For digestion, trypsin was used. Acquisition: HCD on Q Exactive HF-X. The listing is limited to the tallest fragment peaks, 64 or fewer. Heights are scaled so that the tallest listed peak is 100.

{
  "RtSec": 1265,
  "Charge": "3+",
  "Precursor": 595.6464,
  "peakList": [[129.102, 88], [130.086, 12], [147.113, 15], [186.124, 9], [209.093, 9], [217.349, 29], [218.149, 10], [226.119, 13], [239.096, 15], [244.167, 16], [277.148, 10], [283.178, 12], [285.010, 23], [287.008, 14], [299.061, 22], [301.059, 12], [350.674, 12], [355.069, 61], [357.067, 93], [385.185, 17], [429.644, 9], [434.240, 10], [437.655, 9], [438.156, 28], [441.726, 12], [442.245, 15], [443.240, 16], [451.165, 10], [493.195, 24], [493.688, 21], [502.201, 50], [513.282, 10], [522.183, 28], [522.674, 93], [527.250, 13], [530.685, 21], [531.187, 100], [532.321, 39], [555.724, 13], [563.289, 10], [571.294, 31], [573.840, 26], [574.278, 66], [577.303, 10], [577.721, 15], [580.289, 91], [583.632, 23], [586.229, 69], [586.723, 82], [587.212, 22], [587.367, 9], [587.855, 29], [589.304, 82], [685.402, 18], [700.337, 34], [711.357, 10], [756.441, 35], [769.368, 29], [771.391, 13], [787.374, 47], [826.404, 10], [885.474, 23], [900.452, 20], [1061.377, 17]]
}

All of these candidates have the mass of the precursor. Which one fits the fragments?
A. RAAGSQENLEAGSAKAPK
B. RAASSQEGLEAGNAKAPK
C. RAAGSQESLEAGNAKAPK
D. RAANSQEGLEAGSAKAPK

C, namely RAAGSQESLEAGNAKAPK. Per candidate, the matched b and y ions number 7 for A, 9 for B, 11 for C and 3 for D.

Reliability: 0.99
Interpreted peaks:
- y1, 147.11
- y2, 244.17
- y7, 685.40
- y8, 756.44
- b5, 443.24
- b6, 571.29
- b7, 700.34
- b7^2, 350.67
- b8, 787.37
- b9, 900.45
- b16^2, 771.39
- y1-H2O, 129.10
- y1-NH3, 130.09
- y9-H2O^2, 434.24
- b6-H2O^2, 277.15
- b8-H2O, 769.37
- b8-H2O^2, 385.19
- b9-H2O^2, 441.73